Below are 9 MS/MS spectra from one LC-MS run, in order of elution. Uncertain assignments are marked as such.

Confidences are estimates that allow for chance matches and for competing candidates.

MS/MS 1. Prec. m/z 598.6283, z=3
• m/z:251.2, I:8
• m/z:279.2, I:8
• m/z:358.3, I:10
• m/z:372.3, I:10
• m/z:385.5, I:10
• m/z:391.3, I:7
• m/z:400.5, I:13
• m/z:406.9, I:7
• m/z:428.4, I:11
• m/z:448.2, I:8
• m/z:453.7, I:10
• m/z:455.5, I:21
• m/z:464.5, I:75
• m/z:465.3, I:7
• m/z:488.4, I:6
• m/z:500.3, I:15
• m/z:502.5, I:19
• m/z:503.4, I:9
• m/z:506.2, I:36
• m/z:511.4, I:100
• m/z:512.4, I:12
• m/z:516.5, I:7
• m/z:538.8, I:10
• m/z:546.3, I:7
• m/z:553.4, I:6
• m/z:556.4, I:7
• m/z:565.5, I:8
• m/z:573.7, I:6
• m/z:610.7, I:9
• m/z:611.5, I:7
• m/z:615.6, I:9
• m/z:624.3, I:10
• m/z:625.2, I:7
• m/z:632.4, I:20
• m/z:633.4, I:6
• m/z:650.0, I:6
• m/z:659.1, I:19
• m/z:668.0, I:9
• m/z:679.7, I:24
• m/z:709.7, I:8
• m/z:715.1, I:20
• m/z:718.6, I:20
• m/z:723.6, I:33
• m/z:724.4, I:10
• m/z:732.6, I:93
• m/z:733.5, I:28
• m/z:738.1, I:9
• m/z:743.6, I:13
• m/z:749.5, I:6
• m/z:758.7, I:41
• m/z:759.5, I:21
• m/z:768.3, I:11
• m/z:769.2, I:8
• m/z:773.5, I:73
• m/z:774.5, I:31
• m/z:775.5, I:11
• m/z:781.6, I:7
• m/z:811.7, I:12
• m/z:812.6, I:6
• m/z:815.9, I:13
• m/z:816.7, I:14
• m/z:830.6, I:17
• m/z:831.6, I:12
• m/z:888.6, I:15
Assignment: YDSAHGKFN[Deamidated]GEVEVLK
P(correct): 98%
Elemental formula: C80H120N20O27; Monoisotopic mass: 1792.8632 Da; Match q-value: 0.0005; Precursor neutral mass: 1792.863 Da
Matched peaks: 511.4 [b9^2+]; 773.5 [y7]; 758.7 [y14^2+]; 506.2 [y14^3+]; 774.5 [y7 M+1]; 679.7 [y12^2+]; 718.6 [b13^2+]; 715.1 [y13^2+]; 502.5 [b9-H2O^2+]; 888.6 [y8]; 768.3 [b14^2+]; 453.7 [b8^2+ or y12^3+]; 279.2 [b2]; 251.2 [a2]; 546.3 [a5]; 556.4 [b5-H2O]; 488.4 [y4]; 749.5 [y14-H2O^2+]

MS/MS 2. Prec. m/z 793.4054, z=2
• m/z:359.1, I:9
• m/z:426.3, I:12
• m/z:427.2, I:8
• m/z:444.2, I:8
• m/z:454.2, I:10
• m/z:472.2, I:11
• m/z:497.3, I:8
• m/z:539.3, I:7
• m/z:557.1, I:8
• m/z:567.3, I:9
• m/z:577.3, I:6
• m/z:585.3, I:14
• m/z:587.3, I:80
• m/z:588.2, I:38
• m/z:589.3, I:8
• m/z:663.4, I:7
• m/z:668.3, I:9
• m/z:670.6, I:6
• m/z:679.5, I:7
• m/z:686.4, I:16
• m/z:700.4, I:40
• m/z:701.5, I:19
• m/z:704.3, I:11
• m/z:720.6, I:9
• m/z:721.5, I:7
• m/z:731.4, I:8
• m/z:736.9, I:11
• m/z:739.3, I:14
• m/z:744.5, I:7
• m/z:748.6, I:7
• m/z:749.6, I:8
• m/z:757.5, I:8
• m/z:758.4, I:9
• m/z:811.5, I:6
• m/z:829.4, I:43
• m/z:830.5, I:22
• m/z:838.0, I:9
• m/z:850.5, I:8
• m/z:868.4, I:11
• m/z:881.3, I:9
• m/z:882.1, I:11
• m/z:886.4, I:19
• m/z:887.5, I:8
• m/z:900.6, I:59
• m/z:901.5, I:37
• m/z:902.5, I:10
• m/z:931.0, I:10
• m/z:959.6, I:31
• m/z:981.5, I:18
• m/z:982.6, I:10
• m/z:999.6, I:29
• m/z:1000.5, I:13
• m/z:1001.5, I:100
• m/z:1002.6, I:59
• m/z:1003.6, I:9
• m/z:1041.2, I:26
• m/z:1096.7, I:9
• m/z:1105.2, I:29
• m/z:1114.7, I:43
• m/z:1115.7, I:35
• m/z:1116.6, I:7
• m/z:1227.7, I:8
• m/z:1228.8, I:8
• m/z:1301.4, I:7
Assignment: AGN[Deamidated]DILTAEIPNASAK
P(correct): 90%
Elemental formula: C67H112N18O26; Monoisotopic mass: 1584.7995 Da; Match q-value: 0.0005; Precursor neutral mass: 1584.796 Da
Matched peaks: 1001.5 [y10]; 587.3 [y6]; 900.6 [y9]; 1002.6 [y10 M+1]; 829.4 [y8]; 1114.7 [y11]; 700.4 [y7]; 588.2 [y6 M+1]; 901.5 [y9 M+1]; 1115.7 [y11 M+1]; 999.6 [b10]; 830.5 [y8 M+1]; 886.4 [b9]; 701.5 [y7 M+1]; 981.5 [b10-H2O]; 686.4 [b7]; 585.3 [b6]; 739.3 [b8-H2O]; 1000.5 [b10 M+1]; 868.4 [b9-H2O]; 472.2 [b5]; 454.2 [b5-H2O]; 982.6 [b10-H2O M+1]; 668.3 [b7-H2O]; 359.1 [b4]; 1096.7 [b11 or y11-H2O]; 567.3 [b6-H2O]; 1227.7 [y12]; 887.5 [b9 M+1]; 444.2 [a5]; 757.5 [b8]; 811.5 [y8-H2O]

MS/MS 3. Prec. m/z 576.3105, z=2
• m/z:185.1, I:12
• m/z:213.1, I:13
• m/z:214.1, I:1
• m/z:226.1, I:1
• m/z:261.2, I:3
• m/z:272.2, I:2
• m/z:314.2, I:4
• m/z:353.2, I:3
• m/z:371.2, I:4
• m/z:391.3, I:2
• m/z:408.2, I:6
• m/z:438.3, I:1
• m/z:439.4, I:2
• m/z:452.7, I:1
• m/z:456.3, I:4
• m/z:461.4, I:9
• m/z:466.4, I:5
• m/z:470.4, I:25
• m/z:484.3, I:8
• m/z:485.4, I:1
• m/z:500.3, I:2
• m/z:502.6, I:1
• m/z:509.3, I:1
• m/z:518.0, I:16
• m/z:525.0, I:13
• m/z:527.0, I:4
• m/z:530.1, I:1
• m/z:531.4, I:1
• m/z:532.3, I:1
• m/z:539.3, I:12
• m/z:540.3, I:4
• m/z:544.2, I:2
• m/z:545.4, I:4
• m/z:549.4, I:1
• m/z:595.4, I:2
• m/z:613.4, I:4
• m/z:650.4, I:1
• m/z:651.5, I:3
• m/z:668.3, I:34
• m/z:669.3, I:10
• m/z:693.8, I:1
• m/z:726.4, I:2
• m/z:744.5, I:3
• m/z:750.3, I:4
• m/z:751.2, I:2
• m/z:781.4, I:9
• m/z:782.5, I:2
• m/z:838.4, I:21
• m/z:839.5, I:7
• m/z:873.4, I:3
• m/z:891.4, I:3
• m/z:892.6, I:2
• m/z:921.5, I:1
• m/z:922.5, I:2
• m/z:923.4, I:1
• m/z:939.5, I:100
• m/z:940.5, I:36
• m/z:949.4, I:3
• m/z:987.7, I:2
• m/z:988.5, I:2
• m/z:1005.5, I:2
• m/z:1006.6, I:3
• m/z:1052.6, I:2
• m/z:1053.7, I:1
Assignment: VITGIEMFNK
P(correct): 99%
Elemental formula: C52H86N12O15S; Monoisotopic mass: 1150.6056 Da; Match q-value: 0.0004; Precursor neutral mass: 1150.606 Da
Matched peaks: 939.5 [y8]; 940.5 [y8 M+1]; 668.3 [y5]; 470.4 [y8^2+]; 838.4 [y7]; 518.0 [y9-H2O^2+]; 213.1 [b2]; 185.1 [a2]; 539.3 [y4]; 669.3 [y5 M+1]; 781.4 [y6]; 461.4 [y8-H2O^2+]; 484.3 [b5]; 839.5 [y7 M+1]; 408.2 [y3]; 466.4 [b5-H2O]; 314.2 [b3]; 371.2 [b4]; 613.4 [b6]; 456.3 [a5]; 540.3 [y4 M+1]; 527.0 [y9^2+]; 353.2 [b4-H2O]; 891.4 [b8]; 873.4 [b8-H2O]; 261.2 [y2]; 744.5 [b7]; 1005.5 [b9]; 595.4 [b6-H2O]; 726.4 [b7-H2O]; 988.5 [b9-NH3]; 782.5 [y6 M+1]; 892.6 [b8 M+1]; 485.4 [b5 M+1]

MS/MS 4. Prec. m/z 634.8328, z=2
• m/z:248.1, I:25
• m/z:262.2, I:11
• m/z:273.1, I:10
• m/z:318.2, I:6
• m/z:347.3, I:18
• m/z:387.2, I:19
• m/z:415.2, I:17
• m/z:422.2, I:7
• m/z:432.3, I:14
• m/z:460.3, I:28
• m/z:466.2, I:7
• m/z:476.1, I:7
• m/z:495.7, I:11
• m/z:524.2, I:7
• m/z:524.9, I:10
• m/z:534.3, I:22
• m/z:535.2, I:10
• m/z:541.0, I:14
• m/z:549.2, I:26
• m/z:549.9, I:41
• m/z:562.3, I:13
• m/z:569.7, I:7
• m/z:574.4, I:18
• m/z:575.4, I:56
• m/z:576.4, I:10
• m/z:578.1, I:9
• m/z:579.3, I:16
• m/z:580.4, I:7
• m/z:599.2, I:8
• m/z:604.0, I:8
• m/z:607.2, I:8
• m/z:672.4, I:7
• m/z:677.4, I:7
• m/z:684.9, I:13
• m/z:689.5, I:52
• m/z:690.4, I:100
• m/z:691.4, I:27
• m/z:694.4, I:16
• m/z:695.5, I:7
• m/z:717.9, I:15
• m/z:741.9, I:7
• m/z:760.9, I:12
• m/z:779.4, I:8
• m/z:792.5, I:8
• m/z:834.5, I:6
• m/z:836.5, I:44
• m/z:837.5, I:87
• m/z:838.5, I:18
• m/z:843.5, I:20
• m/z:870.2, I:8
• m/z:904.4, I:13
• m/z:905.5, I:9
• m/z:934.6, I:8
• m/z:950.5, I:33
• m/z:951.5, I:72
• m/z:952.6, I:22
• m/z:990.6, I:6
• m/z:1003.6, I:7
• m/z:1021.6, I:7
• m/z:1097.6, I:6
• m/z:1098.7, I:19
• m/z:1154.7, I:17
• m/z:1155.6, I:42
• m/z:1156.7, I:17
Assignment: IGFNFDN[Deamidated]LVTK
P(correct): 95%
Elemental formula: C59H89N13O18; Monoisotopic mass: 1267.6449 Da; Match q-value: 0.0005; Precursor neutral mass: 1267.651 Da
Matched peaks: 690.4 [y6]; 837.5 [y7]; 951.5 [y8]; 575.4 [y5]; 1155.6 [y10]; 549.9 [y9^2+]; 460.3 [y4]; 691.4 [y6 M+1]; 248.1 [y2]; 952.6 [y8 M+1]; 1098.7 [y9]; 347.3 [y3]; 838.5 [y7 M+1]; 1156.7 [y10 M+1]; 415.2 [b4-NH3]; 694.4 [b6]; 579.3 [b5]; 432.3 [b4]; 541.0 [y9-H2O^2+]; 562.3 [b5-NH3]; 904.4 [b8-H2O]; 576.4 [y5 M+1]; 905.5 [b8-H2O M+1]; 792.5 [b7-NH3]; 580.4 [b5 M+1]; 677.4 [b6-NH3]; 1021.6 [b9]; 672.4 [y6-H2O]; 1003.6 [b9-H2O]; 695.5 [b6 M+1]; 318.2 [b3]

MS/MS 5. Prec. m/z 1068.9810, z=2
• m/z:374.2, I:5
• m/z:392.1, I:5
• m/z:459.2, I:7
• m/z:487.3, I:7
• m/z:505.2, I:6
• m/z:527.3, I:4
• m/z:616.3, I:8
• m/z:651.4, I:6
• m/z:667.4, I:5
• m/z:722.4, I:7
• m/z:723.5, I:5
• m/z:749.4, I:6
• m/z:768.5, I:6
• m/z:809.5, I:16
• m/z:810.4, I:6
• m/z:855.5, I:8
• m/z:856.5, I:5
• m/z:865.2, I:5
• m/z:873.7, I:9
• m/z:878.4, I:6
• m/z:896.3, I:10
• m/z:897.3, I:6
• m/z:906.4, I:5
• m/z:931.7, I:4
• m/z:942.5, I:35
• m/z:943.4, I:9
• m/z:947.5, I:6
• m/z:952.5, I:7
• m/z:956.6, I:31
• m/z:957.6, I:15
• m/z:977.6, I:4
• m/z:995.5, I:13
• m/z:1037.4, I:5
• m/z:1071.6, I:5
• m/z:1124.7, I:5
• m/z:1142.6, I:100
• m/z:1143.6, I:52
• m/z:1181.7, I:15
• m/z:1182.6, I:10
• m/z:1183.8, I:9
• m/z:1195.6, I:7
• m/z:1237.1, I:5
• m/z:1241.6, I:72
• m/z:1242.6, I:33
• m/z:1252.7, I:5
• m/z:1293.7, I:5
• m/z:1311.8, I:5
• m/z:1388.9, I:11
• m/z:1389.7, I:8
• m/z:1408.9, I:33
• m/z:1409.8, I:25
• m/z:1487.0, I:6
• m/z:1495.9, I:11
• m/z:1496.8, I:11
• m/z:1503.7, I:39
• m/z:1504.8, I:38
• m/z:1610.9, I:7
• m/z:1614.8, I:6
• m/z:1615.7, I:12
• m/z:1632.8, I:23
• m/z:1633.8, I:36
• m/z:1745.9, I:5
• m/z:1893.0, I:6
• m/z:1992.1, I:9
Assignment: EDFIEN[Deamidated]FVAESSTYELDK
P(correct): 99%
Elemental formula: C95H137N19O37; Monoisotopic mass: 2135.9423 Da; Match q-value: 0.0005; Precursor neutral mass: 2135.947 Da
Matched peaks: 1142.6 [y10]; 1241.6 [y11]; 1143.6 [y10 M+1]; 1503.7 [y13]; 1504.8 [y13 M+1]; 1633.8 [b14]; 942.5 [y8]; 1242.6 [y11 M+1]; 1632.8 [y14]; 995.5 [b8]; 1615.7 [b14-H2O or y14-NH3]; 1388.9 [y12]; 896.3 [b7]; 943.4 [y8 M+1]; 873.7 [y15^2+]; 1389.7 [y12 M+1]; 855.5 [y7]; 616.3 [b5-H2O]; 1195.6 [b10]; 897.3 [b7 M+1]; 1893.0 [y16]; 878.4 [b7-H2O]; 768.5 [y6]; 749.4 [b6]; 1614.8 [y14-H2O]; 505.2 [b4]; 856.5 [y7 M+1]; 1071.6 [y9]; 1124.7 [y10-H2O]; 1745.9 [y15]; 667.4 [y5]; 392.1 [b3]; 374.2 [b3-H2O]; 977.6 [b8-H2O]; 527.3 [y9-H2O^2+]

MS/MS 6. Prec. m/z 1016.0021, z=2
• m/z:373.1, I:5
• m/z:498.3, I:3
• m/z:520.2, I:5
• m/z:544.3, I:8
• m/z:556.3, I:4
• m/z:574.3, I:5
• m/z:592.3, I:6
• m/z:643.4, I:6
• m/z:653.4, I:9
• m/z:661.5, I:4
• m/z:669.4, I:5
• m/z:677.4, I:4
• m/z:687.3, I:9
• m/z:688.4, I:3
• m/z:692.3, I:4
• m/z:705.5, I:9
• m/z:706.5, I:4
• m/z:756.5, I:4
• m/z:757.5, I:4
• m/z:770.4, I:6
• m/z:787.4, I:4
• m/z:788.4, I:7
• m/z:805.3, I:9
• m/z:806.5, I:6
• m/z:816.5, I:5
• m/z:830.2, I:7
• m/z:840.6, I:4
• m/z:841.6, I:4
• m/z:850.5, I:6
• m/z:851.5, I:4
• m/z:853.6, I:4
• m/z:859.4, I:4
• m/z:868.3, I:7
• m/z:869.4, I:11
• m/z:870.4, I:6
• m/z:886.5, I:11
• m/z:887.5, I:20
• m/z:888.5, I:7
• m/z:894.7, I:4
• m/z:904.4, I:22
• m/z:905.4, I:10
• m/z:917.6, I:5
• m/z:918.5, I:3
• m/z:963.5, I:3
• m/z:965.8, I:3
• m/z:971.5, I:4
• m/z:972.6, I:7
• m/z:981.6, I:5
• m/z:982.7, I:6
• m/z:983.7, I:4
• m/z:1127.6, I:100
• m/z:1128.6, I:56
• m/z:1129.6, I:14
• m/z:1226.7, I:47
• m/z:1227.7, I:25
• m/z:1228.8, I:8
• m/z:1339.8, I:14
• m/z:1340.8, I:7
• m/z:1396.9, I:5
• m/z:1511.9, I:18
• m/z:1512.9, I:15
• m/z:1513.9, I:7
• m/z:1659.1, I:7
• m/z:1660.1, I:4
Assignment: NEEFN[Deamidated]GLVIPTYTELYK
P(correct): 95%
Elemental formula: C94H139N19O31; Monoisotopic mass: 2029.9884 Da; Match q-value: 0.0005; Precursor neutral mass: 2029.990 Da
Matched peaks: 1127.6 [y9]; 1128.6 [y9 M+1]; 1226.7 [y10]; 1227.7 [y10 M+1]; 904.4 [b8]; 887.5 [b8-NH3]; 1511.9 [y13]; 1512.9 [y13 M+1]; 1339.8 [y11]; 886.5 [b8-H2O]; 905.4 [b8 M+1]; 653.4 [y5]; 805.3 [b7]; 888.5 [b8-NH3 M+1]; 788.4 [b7-NH3]; 830.2 [y14^2+]; 1340.8 [y11 M+1]; 806.5 [b7 M+1]; 816.5 [y6]; 520.2 [b4]; 1396.9 [y12]; 917.6 [y7]; 373.1 [b3]; 787.4 [b7-H2O]; 692.3 [b6]; 756.5 [y13^2+]; 918.5 [y7 M+1]

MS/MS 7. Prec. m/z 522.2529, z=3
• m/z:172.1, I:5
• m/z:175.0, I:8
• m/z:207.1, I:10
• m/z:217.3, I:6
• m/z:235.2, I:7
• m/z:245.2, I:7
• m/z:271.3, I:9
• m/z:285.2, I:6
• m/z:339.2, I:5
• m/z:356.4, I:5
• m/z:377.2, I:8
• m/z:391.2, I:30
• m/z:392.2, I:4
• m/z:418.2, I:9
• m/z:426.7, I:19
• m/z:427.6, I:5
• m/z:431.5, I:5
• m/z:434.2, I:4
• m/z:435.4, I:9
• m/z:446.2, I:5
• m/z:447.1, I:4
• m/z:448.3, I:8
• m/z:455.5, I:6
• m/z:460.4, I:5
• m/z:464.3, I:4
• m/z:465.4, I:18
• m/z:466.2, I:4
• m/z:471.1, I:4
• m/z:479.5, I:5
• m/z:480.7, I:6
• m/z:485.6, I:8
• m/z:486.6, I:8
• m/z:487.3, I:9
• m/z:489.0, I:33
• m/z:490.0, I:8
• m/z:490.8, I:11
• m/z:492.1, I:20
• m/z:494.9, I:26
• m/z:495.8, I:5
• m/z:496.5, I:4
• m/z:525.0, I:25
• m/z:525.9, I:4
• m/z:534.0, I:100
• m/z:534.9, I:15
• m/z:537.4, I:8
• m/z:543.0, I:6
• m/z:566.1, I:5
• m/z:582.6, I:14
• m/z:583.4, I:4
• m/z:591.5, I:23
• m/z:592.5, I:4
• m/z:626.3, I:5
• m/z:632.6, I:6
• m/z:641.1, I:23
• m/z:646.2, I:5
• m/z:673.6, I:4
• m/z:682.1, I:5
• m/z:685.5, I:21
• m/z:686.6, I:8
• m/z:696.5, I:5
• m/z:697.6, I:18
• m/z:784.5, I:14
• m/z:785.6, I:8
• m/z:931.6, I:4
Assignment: GNLVDPFVYSFIR, carrying a calcium ion in place of two protons (+37.947 Da) at an undetermined site
P(correct): 90%
Precursor neutral mass: 1563.737 Da
Matched peaks: 391.2 [b7^2+]; 641.1 [y10^2+]; 591.5 [y9^2+]; 685.5 [y5]; 697.6 [y11^2+]; 784.5 [y6]; 418.2 [y3-NH3]; 435.4 [y3]; 271.3 [y2-NH3]; 686.6 [y5 M+1]; 537.4 [b5]; 785.6 [y6 M+1]; 175.0 [y1]; 285.2 [b3]; 172.1 [b2]; 931.6 [y7]

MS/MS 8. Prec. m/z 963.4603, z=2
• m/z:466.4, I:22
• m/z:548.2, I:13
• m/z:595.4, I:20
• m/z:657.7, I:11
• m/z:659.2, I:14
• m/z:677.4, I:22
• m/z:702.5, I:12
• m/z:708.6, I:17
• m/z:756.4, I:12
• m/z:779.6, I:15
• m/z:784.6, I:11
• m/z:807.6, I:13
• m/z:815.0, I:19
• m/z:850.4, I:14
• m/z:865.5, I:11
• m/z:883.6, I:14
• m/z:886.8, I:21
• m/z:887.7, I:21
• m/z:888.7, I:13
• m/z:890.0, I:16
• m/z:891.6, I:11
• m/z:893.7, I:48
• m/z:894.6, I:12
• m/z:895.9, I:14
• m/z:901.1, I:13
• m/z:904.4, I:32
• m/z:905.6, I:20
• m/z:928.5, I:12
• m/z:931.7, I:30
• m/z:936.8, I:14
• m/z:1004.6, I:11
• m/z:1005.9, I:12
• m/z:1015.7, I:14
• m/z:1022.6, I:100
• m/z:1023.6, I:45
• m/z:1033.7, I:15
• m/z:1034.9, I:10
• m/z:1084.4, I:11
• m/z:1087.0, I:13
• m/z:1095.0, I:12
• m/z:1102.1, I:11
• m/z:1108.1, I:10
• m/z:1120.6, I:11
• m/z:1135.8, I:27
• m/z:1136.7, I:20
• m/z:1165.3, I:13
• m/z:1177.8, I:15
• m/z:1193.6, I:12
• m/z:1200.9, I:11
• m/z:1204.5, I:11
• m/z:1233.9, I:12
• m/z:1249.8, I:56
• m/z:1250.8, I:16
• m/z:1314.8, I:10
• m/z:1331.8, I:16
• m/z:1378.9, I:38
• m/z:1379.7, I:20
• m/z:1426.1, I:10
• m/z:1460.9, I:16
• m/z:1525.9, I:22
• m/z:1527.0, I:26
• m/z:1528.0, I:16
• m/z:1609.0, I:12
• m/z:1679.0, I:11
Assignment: DPSTFENIENALEFATK
P(correct): 99%
Elemental formula: C85H128N20O31; Monoisotopic mass: 1924.9054 Da; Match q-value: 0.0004; Precursor neutral mass: 1924.906 Da
Matched peaks: 1022.6 [y9]; 1249.8 [y11]; 893.7 [y8]; 1023.6 [y9 M+1]; 1378.9 [y12]; 904.4 [b8]; 1135.8 [y10]; 1527.0 [y13 M+1]; 677.4 [b6]; 1525.9 [y13]; 466.4 [y4]; 1136.7 [y10 M+1]; 595.4 [y5]; 1379.7 [y12 M+1]; 708.6 [y6]; 1460.9 [b13]; 1250.8 [y11 M+1]; 1331.8 [b12]; 1033.7 [b9]; 779.6 [y7]; 1015.7 [b9-H2O]; 894.6 [y8 M+1]; 1609.0 [y14-H2O]; 1679.0 [b15]; 1314.8 [b12-NH3]

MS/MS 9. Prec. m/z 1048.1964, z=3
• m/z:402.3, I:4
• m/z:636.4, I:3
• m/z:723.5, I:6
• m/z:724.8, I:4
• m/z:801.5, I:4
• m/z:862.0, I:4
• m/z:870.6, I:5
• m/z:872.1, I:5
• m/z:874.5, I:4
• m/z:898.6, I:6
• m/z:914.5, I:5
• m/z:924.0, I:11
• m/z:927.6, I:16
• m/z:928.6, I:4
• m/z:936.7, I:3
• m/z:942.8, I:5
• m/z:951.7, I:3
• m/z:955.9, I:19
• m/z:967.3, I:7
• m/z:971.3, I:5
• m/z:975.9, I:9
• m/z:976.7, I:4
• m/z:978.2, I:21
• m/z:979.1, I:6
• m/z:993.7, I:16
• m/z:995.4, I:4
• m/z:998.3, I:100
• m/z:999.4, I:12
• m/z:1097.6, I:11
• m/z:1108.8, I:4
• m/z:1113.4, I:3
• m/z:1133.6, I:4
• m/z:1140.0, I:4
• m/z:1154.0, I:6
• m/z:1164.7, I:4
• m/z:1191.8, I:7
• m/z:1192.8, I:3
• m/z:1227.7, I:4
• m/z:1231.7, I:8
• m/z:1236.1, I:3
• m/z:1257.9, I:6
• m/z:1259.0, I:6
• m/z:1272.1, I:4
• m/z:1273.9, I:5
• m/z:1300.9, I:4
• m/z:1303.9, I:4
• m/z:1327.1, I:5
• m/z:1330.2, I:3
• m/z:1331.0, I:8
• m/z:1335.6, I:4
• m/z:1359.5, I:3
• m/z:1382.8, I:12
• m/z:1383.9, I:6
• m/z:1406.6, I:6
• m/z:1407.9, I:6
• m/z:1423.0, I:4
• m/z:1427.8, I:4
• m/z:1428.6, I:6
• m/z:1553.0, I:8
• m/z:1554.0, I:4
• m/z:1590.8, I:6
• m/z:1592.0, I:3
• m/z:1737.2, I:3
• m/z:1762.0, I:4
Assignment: LANFLLENPEQIGIAIC[Trioxidation]GTGLGM[Oxidation]SYALNR
P(correct): 35%
Precursor neutral mass: 3141.567 Da
Matched peaks: 927.6 [y8]; 1382.8 [b12]; 1097.6 [y10]; 1553.0 [b14]; 723.5 [y6]; 898.6 [b8-NH3]; 1406.6 [y13]; 1590.8 [y15]; 1383.9 [b12 M+1]; 870.6 [y7]; 402.3 [y3]; 1427.8 [b27^2+]; 1108.8 [b21^2+]; 1554.0 [b14 M+1]; 801.5 [b7]; 636.4 [y5]; 1592.0 [y15 M+1]; 1737.2 [b16]

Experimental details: The study's record names Mesomycoplasma hyopneumoniae 232 and Mycoplasma feriruminatoris. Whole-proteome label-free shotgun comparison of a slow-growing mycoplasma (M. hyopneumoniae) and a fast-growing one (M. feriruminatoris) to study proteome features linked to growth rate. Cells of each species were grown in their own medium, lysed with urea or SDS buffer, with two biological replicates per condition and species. The sample: strain: 232; material: cells; medium: Hayflick medium without glucose with 0.5% sodium pyruvate; time: 48 h growth. Digestion was done with trypsin. Spectra were acquired by CID fragmentation; the instrument was LTQ Orbitrap Velos. MS2 resolution: low (0.5 m/z tolerance).